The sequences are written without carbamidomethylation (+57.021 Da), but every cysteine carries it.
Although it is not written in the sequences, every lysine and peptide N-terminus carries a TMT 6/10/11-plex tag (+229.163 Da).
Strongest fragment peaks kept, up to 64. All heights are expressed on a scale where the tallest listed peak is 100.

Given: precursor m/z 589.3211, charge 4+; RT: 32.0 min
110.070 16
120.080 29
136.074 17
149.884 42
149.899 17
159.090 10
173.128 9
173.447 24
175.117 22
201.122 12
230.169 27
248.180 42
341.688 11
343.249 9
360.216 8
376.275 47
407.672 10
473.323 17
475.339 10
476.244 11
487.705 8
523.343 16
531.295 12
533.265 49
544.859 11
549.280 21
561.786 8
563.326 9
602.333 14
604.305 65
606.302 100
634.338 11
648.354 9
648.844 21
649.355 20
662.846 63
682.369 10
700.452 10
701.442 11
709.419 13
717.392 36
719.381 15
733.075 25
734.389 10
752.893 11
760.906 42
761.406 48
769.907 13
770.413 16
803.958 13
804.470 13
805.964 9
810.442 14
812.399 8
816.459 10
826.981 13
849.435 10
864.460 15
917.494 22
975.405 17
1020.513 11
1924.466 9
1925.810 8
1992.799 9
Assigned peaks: 175.117 is y1 +R, 476.244 is y4 +TAE, 533.265 is y5 +G, 604.305 is y6 +A, 717.392 is y7 +I, 816.459 is y8 +V, 917.494 is y9 +T, 682.369 is b4, 341.688 is b4^2, 549.280 is b8^2, 606.302 is b9^2 +N, 662.846 is b10^2 +L, 719.381 is b11^2 +L, 769.907 is b12^2 +T, 563.326 is y11-18^2, 761.406 is b5-18, 760.906 is b12-18^2, 810.442 is b13-18^2, 173.128 is internal LS-28, 201.122 is internal LS, 110.070 is imm(H), 120.080 is imm(F), 230.169 is intact tag, 770.413 is b12^2 isotope
Rank 1: HLSDPFGNNLLTVIAGTAER (0.99)
PTMs: only the fixed ones; Formula: C101[13C]4H169N28[15N]O32; Matched intensity: 53%; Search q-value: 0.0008; Precursor neutral mass: 2353.255 Da; Stretches of unproven order: H1-D4, P5-N8, T17-E19

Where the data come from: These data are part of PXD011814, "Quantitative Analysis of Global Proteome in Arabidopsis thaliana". The specimen is from Arabidopsis thaliana. Recorded for this sample: material: seedling. Digestion enzyme: trypsin. The peptide ions were fragmented by HCD; the mass spectrometer was Q Exactive.